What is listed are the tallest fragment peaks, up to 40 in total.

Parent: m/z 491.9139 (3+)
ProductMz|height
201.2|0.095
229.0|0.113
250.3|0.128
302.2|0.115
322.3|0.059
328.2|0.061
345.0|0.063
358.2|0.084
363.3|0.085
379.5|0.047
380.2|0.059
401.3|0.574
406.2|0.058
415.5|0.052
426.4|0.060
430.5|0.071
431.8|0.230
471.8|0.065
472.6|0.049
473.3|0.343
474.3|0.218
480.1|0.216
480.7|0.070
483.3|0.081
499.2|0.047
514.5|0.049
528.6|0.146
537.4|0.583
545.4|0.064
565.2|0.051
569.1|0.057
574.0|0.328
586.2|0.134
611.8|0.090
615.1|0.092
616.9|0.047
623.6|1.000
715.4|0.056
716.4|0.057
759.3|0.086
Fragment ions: 401.3 y3 +PER, 201.2 y3(2+), 586.2 y5 +NA, 358.2 y6(2+) +E, 431.8 y7(2+) +F, 574.0 y10(2+) +GNL, 623.6 y11(2+) +V, 229.0 b2 +DL, 328.2 b3 +V, 499.2 b5 +GN, 250.3 b5(2+), 759.3 b7 +LF, 380.2 b7(2+), 537.4 b10(2+) +ENA, 528.6 b10-H2O(2+) or b10-NH3(2+)
Candidate: DLVGNLFENAPER
Confidence in the match: 99%
Formula: C64H100N18O22; Monoisotopic mass: 1472.7260 Da; Precursor error: -4.1 ppm; Cleavages seen: 7 of 12; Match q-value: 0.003; Precursor neutral mass: 1472.720 Da

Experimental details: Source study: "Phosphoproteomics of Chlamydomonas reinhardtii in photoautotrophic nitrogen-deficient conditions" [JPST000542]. The study asks which phosphorylation events depend on the kinase TAR1 in Chlamydomonas reinhardtii under photoautotrophic nitrogen-deficient conditions with air containing 5% CO2. Wild type, the tar1-1 mutant and a third line (C1, probably a complemented line) were sampled at 0, 0.5 and 6 h, with four replicates each, for phosphoproteomics. Conditions of this sample: organism: Chlamydomonas reinhardtii; material: cells; genotype: wild type; medium: photoautotrophic, nitrogen-deficient, air with 5% CO2. Proteins were proteolysed with trypsin. What were the spectra measured on? LTQ Orbitrap. Fragments were measured at unit resolution, so match them within 0.5 m/z.